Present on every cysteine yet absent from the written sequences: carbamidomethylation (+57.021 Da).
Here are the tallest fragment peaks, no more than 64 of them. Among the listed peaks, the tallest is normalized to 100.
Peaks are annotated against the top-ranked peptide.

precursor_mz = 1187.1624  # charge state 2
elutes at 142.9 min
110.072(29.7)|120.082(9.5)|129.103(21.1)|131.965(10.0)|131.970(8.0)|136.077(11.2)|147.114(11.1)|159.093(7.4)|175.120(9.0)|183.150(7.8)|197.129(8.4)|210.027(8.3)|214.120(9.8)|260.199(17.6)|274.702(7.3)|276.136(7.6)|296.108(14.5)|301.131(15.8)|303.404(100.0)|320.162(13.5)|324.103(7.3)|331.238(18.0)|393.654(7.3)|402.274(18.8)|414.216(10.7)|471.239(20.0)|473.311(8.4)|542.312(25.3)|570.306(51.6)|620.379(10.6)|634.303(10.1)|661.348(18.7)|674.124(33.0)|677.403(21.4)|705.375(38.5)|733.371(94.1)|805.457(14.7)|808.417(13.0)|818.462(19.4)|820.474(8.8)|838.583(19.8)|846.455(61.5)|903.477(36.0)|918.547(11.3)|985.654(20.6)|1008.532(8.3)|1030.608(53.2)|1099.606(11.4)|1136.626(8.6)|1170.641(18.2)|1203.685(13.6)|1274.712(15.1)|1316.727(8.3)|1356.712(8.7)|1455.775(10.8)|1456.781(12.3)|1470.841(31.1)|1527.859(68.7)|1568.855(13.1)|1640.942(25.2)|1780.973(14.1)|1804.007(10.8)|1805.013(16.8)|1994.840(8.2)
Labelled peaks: 147.114 (y1+), 260.199 (y2+), 331.238 (y3+), 402.274 (y4+), 473.311 (y5+), 620.379 (y6+), 677.403 (y7+), 805.457 (y8+), 918.547 (y9+), 1203.685 (y12+), 1274.712 (y13+), 1470.841 (y15+), 1527.859 (y16+), 1640.942 (y17+), 1804.007 (y18+), 320.162 (b3+), 570.306 (b5+), 733.371 (b6+), 846.455 (b7+), 903.477 (b8+), 1099.606 (b10+), 1170.641 (b11+), 1356.712 (b13+), 1455.775 (b14+), 1568.855 (b15+), 129.103 (y1-H2O+), 542.312 (a5+), 705.375 (a6+), 818.462 (a7+), 197.129 (internal PV), 214.120 (internal AAA), 276.136 (internal GFA), 301.131 (internal HY), 414.216 (internal LHY), 471.239 (internal YGLH), 110.072 (imm(H)), 120.082 (imm(F)), 136.077 (imm(Y)), 1456.781 (b14+ isotope), 1805.013 (y18+ isotope)
Proposed sequence: VYGLHYIGPVAGEVIQGFAAALK
ID confidence: almost certain, 99%
Other contenders: none
Modifications: none; Formula: C113H173N27O29; Calculated monoisotopic mass: 2372.2893 Da; Precursor mass error: +8.8 ppm; Intensity explained: 68%; Precursor neutral mass: 2372.310 Da; Stretches of unproven order: V1-G3, L4-H5, P9-V10, G12-E13

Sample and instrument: The sample originates from Drosophila melanogaster. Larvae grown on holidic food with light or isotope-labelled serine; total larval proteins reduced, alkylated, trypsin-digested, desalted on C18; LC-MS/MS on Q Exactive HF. The proteins underwent trypsin digestion. Dissociation method: HCD.